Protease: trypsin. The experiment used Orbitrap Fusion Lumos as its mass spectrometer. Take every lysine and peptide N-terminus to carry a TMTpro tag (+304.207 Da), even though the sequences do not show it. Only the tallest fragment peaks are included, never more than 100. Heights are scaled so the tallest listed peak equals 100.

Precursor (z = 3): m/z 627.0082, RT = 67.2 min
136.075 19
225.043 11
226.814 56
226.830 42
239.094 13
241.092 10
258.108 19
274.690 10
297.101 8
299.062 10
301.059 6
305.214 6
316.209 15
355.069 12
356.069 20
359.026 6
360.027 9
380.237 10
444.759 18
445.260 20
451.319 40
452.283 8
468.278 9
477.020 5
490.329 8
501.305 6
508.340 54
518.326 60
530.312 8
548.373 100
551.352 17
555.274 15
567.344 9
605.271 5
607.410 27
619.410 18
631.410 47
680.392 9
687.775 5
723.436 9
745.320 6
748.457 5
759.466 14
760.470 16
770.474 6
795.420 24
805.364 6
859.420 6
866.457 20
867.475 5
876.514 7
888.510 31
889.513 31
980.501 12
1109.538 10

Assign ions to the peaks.
451.319: y1
508.340: y2
607.410: y3
770.474: y4
452.283: b1
551.352: b2
680.392: b3
795.420: b4
866.457: b5
980.501: b6
1109.538: b7
490.329: y2-H2O
136.075: immonium Y
305.214: cleaved tag

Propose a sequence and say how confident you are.
FVQ[+0.9840]DANEYVGK
How sure: confident